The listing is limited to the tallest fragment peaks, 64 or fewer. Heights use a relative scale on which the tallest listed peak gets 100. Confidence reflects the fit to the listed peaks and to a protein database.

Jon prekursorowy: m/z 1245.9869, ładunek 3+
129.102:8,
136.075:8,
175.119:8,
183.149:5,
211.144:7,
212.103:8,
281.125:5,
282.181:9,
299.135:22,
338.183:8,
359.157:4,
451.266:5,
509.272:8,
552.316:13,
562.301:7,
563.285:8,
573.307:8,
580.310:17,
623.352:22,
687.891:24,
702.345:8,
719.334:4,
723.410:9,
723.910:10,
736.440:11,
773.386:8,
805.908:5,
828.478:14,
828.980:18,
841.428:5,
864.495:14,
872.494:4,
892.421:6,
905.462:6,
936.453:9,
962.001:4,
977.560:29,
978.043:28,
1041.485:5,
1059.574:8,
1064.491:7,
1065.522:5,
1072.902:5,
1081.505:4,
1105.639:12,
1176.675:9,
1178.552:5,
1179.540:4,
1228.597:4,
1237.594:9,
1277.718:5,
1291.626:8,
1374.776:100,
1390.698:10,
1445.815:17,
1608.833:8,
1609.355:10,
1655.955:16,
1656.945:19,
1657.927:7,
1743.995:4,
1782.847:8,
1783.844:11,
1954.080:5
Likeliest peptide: MKEAIEAYQNLVDNYPNSPLAPTAQLQIATLYR
How sure: fairly high
Runners-up: -
Molecular formula: C167H263N43O52S | Monoisotopic mass: 3734.8978 Da | Precursor error: +11.0 ppm | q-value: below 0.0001 | Taxon: Akkermansia muciniphila | Order not fixed by the main ion series: M1-I5, Q9-N10, D13-Y15, P16-S18, P19-L20, Q25-L26
Ions assigned: 175.119: y1 | 338.183: y2 | 451.266: y3 | 552.316: y4 | 623.352: y5 | 736.440: y6 | 864.495: y7 | 1105.639: y9 | 1176.675: y10 | 1277.718: y11 | 1374.776: y12 | 687.891: y12^2+ | 1445.815: y13 | 723.410: y13^2+ | 1655.955: y15 | 828.478: y15^2+ | 1954.080: y18 | 573.307: b5 | 702.345: b6 | 773.386: b7 | 936.453: b8 | 1178.552: b10 | 1291.626: b11 | 1390.698: b12 | 1782.847: b15 | 183.149: int. PL-CO | 211.144: int. PL | 212.103: int. PN | 281.125: int. PNS-H2O | 282.181: int. PLA | 299.135: int. PNS | 509.272: int. PNSPL | 580.310: int. PNSPLA | 136.075: imm Y | 723.910: y13^2+ isotope | 828.980: y15^2+ isotope | 1656.945: y15 isotope | 1783.844: b15 isotope

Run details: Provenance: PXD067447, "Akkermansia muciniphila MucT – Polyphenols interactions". Sample from Akkermansia muciniphila ATCC BAA-835. Sample conditions: strain: MucT (ATCC BAA-835); material: cells; medium: basal medium; treatment: vehicle control; time: 12 h. Digestion protease: trypsin. Spectra from Orbitrap Exploris 480, fragmentation method HCD.